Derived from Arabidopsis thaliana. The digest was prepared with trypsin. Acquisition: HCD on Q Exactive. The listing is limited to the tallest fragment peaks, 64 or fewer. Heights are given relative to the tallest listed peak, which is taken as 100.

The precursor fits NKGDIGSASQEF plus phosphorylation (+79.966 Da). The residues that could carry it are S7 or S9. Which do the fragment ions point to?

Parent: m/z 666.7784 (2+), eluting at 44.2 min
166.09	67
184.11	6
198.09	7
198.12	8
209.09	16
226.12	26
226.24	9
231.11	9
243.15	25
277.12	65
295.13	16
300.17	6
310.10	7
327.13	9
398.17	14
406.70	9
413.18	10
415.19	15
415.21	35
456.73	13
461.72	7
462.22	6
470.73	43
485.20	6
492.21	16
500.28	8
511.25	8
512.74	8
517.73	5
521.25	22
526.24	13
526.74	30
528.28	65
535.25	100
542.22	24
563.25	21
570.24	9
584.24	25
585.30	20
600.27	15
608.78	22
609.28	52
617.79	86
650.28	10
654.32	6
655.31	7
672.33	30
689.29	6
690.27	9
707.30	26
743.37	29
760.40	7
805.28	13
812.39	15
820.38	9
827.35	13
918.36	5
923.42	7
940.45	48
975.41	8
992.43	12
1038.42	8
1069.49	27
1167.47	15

Ion evidence (b7 at 672.33 and b8 at 743.37) fits S9, not S7. The position is S9, as in NKGDIGSAS(ph)QEF.

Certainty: almost certain
Fragment assignments:
* 166.09 = y1
* 295.13 = y2
* 805.28 = y7
* 918.36 = y8
* 243.15 = b2
* 300.17 = b3
* 415.19 = b4
* 528.28 = b5
* 585.30 = b6
* 672.33 = b7
* 743.37 = b8
* 1038.42 = b10
* 1167.47 = b11
* 584.24 = b11++
* 277.12 = y2-H2O
* 492.21 = y4-H3PO4
* 563.25 = y5-H3PO4
* 650.28 = y6-H3PO4
* 707.30 = y7-H3PO4
* 820.38 = y8-H3PO4
* 992.43 = y10-H3PO4
* 226.12 = b2-NH3
* 398.17 = b4-NH3
* 511.25 = b5-NH3
* 654.32 = b7-H2O
* 655.31 = b7-NH3
* 812.39 = b9-H3PO4
* 406.70 = b9-H3PO4++
* 940.45 = b10-H3PO4
* 470.73 = b10-H3PO4++
* 1069.49 = b11-H3PO4
* 535.25 = b11-H3PO4++
* 500.28 = a5
* 617.79 = precursor-H3PO4++